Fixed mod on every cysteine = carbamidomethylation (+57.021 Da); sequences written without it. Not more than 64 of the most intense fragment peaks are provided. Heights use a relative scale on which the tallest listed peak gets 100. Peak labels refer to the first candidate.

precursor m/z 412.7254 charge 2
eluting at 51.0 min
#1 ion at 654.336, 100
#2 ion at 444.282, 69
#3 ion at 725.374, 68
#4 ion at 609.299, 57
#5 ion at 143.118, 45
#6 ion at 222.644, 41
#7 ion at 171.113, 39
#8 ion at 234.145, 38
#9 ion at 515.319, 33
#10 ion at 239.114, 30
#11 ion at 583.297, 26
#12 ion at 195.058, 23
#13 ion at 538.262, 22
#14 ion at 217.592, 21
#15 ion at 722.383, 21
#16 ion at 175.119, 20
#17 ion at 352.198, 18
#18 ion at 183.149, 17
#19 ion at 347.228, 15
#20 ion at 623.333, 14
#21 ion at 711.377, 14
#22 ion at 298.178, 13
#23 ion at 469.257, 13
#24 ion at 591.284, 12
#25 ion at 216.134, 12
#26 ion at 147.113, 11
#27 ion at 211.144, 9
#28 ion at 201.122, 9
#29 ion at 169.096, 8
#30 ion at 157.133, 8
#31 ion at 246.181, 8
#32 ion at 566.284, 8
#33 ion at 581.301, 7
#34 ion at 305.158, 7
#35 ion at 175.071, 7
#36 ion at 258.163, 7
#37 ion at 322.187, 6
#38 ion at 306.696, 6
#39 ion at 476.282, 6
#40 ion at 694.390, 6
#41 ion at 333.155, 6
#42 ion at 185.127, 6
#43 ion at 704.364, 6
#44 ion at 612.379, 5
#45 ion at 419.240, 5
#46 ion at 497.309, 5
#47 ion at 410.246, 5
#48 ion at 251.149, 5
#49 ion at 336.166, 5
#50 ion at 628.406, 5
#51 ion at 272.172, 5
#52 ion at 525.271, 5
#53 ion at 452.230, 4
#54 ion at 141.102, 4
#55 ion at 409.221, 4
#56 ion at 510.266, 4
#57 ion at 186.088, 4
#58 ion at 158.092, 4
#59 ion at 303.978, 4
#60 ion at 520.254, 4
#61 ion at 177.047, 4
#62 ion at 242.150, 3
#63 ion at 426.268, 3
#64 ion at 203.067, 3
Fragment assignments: y5 654.336, y6 725.374, a2 143.118, b2 171.113, y4 583.297, y1 175.119, y3 469.257, y2-NH3 305.158, y2 322.187, int. ANF 333.155, y3-NH3 452.230, y1-NH3 158.092, b3 242.150
Call: VAANFFR
Confidence in the match: confident
Precursor mass error: +2.6 ppm
Intensity explained: 34%
Bond coverage: 6 of 6
Source protein: Corticoliberin (CRH, Q95MI6)
Position in protein: 104-110
Residues the ladder does not order: none

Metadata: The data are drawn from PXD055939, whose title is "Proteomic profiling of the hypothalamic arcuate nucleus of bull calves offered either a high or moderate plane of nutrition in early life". The sample is from Bos taurus. The study asks how a high versus moderate plane of nutrition from 2 to 12 weeks of age affects the proteome of the hypothalamic arcuate nucleus in dairy bull calves, in the context of earlier reproductive development. Arcuate nucleus tissue was collected at 12 weeks of age from calves in both diet groups and analysed by label-free proteomics, alongside miRNA and mRNA sequencing. Sample details: material: hypothalamic arcuate nucleus. Digestion was done with trypsin. Mass spectrometer: Q Exactive HF. Fragmentation method: HCD.